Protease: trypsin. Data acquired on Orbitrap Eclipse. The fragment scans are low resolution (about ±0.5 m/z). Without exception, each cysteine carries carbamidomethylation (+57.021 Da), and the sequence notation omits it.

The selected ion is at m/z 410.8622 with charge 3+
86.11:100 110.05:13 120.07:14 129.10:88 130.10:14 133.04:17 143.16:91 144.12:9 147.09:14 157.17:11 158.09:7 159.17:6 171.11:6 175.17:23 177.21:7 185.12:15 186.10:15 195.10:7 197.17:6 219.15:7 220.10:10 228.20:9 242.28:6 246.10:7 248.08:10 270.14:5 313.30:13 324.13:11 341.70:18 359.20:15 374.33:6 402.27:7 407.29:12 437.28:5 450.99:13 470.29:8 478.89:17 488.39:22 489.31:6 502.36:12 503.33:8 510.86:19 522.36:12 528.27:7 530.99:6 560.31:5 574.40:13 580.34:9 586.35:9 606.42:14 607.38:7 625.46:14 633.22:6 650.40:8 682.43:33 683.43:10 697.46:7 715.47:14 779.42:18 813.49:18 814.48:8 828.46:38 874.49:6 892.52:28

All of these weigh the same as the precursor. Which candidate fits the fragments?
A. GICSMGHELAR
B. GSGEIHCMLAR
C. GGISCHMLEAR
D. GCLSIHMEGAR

Final answer: A, GICSMGHELAR. Matched b and y ions stand at 15 for A, 6 for B, 6 for C and 7 for D.

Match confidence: 0.99
Fragment annotation: {"imm L/I": 86.11, "a2": 143.16, "y6": 682.43, "y1": 175.17, "y4": 488.39, "y6 2+": 341.70, "y7": 813.49, "y3": 359.20, "y5": 625.46, "b6": 606.42, "y5 2+ or b3-H2O": 313.30, "imm H": 110.05, "y8 2+": 450.99, "y7 2+": 407.29, "y1-H2O": 157.17, "y6 M+1": 683.43, "y2-H2O or y6 3+": 228.20, "y7 M+1": 814.48, "y4-H2O": 470.29, "y2": 246.10, "y9 2+": 530.99, "y4 M+1": 489.31, "b2": 171.11}